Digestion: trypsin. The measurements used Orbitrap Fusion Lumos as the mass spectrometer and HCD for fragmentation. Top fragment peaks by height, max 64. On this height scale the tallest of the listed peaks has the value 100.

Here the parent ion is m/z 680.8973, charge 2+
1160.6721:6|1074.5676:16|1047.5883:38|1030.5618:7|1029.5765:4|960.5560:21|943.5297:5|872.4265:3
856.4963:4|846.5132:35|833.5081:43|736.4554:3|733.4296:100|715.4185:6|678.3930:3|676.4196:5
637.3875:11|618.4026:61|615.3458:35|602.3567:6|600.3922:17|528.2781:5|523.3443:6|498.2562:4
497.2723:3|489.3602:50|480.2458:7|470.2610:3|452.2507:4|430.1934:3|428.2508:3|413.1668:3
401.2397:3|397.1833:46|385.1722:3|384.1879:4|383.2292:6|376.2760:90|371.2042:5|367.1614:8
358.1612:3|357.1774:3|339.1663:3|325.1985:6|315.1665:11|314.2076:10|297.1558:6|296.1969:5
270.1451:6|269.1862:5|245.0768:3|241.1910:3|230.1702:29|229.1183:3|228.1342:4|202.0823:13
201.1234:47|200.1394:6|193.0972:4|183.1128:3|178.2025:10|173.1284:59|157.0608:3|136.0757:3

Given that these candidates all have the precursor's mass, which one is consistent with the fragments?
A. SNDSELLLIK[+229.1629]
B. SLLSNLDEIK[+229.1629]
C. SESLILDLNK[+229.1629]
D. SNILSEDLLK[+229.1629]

B: SLLSNLDEIK[+229.1629].

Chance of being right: 99%
Fragment annotation:
173.1284: a2
183.1128: b2-18
200.1394: int(NL-28)
201.1234: b2
202.0823: int(SN)
228.1342: int(NL)
229.1183: int(LD)
230.1702: tag ion
245.0768: int(DE)
296.1969: b3-18
297.1558: int(LSN-18)
314.2076: b3
315.1665: int(LSN)
358.1612: int(LDE)
376.2760: y1
383.2292: b4-18
401.2397: b4
428.2508: int(LLSN)
430.1934: int(SNLD)
489.3602: y2
497.2723: b5-18
498.2562: b5-17
600.3922: y3-18
618.4026: y3
637.3875: y9^2
715.4185: y4-18
733.4296: y4
846.5132: y5
943.5297: y6-17
960.5560: y6
1029.5765: y7-18
1030.5618: y7-17
1047.5883: y7
1160.6721: y8